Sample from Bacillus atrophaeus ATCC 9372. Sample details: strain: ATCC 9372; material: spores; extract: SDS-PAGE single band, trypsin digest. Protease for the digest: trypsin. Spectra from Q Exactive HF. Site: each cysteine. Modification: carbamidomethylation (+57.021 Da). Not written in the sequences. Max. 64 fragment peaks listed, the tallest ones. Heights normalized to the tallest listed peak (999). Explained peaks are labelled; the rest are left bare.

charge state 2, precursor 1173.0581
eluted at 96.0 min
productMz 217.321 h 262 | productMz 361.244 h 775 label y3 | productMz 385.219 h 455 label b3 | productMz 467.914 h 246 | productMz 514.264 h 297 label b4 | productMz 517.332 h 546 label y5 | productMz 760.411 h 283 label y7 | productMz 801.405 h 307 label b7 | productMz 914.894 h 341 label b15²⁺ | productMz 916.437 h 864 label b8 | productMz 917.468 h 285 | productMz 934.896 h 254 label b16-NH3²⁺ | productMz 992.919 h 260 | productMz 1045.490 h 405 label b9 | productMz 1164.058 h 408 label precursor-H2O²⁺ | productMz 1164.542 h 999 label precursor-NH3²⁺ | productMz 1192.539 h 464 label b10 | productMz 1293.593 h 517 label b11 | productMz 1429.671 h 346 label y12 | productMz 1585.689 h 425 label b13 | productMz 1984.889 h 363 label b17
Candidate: RIDESSIDEFTYENEGVTLK
Estimated confidence: confident
Calculated monoisotopic mass: 2344.1071 Da; Precursor mass error: -2.3 ppm; Matched intensity: 88%; Cleavages seen: 10 of 19; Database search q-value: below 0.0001; Source protein: Biotin carboxyl carrier protein of acetyl-CoA carboxylase (BATR1942_10490, A0ABM5LYV8); Species: Bacillus atrophaeus; Order not shown by the fragments: R1-D3, S5-I7, Y12-E13, N14-E15, G16-V17, T18-K20